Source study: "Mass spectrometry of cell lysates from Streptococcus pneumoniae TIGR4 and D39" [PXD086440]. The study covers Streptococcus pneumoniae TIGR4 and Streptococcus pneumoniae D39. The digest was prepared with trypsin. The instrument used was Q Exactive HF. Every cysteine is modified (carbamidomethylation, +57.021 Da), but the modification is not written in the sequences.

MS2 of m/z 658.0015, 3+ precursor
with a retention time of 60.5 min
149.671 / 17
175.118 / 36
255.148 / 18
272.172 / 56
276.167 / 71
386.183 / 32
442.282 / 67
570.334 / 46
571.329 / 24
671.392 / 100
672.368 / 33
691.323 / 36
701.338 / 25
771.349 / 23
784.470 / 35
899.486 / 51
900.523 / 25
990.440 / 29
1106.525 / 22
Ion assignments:
- y6+, 671.392
- y4+, 442.282
- y2+, 272.172
- y8+, 899.486
- y5+, 570.334
- y1+, 175.118
- y7+, 784.470
- b3+, 386.183
- y2-NH3+, 255.148
Candidate sequences:
1. TFHTGGVASNTDITQGLPR: probable, 90%
Modifications: none | Elemental formula: C84H134N26O29 | Calculated mass: 1970.9810 Da | Share of listed intensity explained: 59% | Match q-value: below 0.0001 | Protein: DNA-directed RNA polymerase subunit beta' (rpoC, Q04IK7) | Protein positions: 938-956 | Taxon: Streptococcus pneumoniae | Precursor neutral mass: 1970.983 Da